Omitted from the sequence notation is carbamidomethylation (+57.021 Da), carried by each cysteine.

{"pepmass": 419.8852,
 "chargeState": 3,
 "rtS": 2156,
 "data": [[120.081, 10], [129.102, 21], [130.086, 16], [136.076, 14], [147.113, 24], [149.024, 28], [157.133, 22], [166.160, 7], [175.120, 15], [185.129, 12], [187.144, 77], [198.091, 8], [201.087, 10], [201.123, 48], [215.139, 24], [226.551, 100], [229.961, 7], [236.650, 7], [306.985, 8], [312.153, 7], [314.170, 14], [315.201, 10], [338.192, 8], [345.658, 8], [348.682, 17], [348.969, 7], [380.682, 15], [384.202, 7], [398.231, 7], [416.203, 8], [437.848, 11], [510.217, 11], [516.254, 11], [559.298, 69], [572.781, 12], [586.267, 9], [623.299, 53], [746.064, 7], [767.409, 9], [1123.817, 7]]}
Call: LAELAHGFPM[Oxidation]R
Match probability: 99%
Molecular formula: C56H88N16O15S
Theoretical neutral mass: 1256.6336 Da
Matched intensity: 34%
Bond coverage: 7 of 10
Protein match: 2-hydroxyacid dehydrogenase (FOMPIDRAFT_1026385, S8DML3)
Position in protein: 172-182
Neutral mass: 1256.634 Da
Annotated peaks: 559.298 is y5-64 | 623.299 is y5 | 157.133 is a2 | 348.682 is y6-64^2 | 175.120 is y1 | 380.682 is y6^2 | 314.170 is b3 | 572.781 is y10^2 | 185.129 is b2 | 120.081 is immonium F | 416.203 is y7^2 | 384.202 is y7-64^2 | 312.153 is y5^2

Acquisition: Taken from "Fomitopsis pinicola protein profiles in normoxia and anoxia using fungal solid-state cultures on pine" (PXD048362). Source organism: Fomitopsis pinicola. Digestion protease: trypsin. Analysis was carried out on Orbitrap Exploris 480.